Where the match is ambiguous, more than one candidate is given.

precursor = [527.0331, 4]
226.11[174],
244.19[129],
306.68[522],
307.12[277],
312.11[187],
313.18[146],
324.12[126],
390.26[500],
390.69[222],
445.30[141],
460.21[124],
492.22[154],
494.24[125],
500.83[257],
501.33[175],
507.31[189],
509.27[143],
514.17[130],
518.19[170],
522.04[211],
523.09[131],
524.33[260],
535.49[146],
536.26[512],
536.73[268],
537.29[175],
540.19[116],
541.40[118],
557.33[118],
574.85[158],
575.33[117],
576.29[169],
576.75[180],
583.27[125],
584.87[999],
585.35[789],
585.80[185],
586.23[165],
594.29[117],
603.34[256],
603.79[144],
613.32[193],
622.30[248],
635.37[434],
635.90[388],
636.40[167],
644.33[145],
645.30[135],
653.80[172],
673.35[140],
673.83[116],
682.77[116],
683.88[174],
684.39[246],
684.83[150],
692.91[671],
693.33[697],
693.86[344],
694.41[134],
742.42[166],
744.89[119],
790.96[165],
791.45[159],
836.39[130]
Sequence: SPQPDPVDTPASTKQRPKR
Probability: 0.99
Other contenders: -
Modified residues: none
Chemical formula: C89H149N29O30
Calculated mass: 2104.1025 Da
Error: +0.4 ppm
Matched intensity: 28%
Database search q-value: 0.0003
Observed mass: 2104.103 Da
Fragment assignments:
mz,ion
390.26,y10^3+
536.26,y9^2+
584.87,y10^2+
622.30,b6
635.37,y11^2+
684.39,y5
693.33,y12^2+
742.42,y13^2+
790.96,y14^2+
836.39,b8

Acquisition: Taxonomy: Homo sapiens. Experimental condition: strain: HEK293A; material: cells; genotype: co-transfected NTD-RRP1B and CTD-PP1g split TurboID; treatment: biotin labeling; time: 4 h biotin labeling; extract: streptavidin affinity purification, on-bead digestion. The digestion used trypsin. These are HCD spectra acquired on LTQ Orbitrap. Low-resolution MS/MS; allow 0.5 m/z on fragment masses.